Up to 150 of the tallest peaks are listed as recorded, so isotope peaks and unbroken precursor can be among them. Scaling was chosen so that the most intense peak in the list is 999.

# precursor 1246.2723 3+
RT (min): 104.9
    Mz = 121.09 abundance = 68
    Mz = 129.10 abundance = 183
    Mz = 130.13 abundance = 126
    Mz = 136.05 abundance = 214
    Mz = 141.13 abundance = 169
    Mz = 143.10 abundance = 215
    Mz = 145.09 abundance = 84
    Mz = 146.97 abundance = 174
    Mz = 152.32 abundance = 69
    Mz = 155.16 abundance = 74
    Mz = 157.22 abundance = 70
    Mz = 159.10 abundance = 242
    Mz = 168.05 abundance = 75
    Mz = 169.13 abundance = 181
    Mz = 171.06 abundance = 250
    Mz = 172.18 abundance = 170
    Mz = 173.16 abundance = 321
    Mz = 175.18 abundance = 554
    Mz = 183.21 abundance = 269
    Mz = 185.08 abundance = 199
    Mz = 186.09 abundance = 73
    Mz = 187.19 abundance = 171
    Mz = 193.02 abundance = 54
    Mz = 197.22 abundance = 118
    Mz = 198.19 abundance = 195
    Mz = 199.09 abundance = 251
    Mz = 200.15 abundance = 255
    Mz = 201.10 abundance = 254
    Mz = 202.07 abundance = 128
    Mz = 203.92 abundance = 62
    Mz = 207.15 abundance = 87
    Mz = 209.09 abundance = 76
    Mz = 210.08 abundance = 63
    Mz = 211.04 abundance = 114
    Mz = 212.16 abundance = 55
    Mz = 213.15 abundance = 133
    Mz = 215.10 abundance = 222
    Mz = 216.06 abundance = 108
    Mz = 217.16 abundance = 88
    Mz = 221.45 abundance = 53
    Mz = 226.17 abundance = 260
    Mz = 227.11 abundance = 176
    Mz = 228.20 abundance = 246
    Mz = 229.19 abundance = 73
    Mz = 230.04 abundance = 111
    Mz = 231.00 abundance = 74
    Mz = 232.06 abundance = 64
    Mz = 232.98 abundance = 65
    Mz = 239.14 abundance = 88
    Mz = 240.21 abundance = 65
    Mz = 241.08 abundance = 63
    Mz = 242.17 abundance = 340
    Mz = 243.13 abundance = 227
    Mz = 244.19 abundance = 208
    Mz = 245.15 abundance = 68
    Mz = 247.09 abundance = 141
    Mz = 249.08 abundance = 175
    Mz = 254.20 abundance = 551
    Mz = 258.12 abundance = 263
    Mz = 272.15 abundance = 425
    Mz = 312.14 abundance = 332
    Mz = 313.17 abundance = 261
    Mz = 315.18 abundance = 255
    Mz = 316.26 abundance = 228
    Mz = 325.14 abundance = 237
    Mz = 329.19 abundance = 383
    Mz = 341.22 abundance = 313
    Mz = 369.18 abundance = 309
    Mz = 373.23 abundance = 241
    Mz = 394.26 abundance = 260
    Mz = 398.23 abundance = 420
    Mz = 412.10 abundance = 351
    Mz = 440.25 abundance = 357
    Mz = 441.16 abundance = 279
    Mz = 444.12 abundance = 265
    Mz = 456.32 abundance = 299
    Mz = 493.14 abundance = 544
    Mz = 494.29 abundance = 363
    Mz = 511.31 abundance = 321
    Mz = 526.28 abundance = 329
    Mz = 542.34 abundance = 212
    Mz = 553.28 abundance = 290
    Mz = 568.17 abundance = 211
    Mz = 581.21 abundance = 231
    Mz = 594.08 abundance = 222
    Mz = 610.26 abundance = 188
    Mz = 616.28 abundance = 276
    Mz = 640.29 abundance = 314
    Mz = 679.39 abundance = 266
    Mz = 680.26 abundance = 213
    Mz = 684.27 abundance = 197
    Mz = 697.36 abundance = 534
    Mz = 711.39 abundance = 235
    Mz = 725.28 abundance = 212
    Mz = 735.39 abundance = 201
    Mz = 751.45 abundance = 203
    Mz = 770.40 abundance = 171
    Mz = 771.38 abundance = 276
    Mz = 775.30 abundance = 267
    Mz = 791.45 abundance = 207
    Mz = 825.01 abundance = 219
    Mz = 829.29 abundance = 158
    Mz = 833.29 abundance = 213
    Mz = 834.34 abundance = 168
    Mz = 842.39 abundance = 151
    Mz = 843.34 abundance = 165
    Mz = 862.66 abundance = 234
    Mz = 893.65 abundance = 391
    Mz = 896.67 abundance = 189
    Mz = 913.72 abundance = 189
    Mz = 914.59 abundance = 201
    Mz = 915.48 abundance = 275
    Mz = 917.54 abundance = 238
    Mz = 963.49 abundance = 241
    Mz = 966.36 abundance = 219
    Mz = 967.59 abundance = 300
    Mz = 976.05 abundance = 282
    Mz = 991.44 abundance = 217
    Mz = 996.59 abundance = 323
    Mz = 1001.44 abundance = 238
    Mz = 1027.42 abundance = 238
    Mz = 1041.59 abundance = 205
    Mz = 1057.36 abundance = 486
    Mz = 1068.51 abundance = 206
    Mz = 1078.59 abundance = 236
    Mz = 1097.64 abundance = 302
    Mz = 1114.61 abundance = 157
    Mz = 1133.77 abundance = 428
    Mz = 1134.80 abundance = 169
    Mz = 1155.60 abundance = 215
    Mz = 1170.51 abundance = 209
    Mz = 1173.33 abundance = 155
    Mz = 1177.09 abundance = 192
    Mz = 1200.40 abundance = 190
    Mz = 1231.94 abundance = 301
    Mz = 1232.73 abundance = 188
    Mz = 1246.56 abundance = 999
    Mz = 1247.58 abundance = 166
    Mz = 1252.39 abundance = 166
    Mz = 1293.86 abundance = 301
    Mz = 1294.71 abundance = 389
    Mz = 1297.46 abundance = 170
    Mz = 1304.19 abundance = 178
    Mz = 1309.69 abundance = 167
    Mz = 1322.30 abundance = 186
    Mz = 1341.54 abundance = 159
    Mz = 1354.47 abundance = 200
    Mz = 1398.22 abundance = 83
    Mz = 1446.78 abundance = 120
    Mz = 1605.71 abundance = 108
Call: LSGGNADDVDDTAC(+57.02)ITTLANVFYRTIYHRGVPQP - 0.55
Neutral mass: 3735.795 Da
Fragment assignments: 341.22 y3, 440.25 y4, 258.12 b3, 315.18 b4, 829.29 b9, 1605.71 b16, 173.16 a2, 230.04 a3, 136.05 imm(Y)

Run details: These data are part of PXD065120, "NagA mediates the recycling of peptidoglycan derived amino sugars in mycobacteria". Organism(s): Mycolicibacterium smegmatis. Recorded for this sample: material: whole cells; medium: Middlebrook 7H9; time: mid-exponential phase (OD600 0.8); genotype: nagA deletion mutant. The protease here was trypsin. Mass spectrometer used: Orbitrap Fusion. MS2 resolution: low (0.5 m/z tolerance).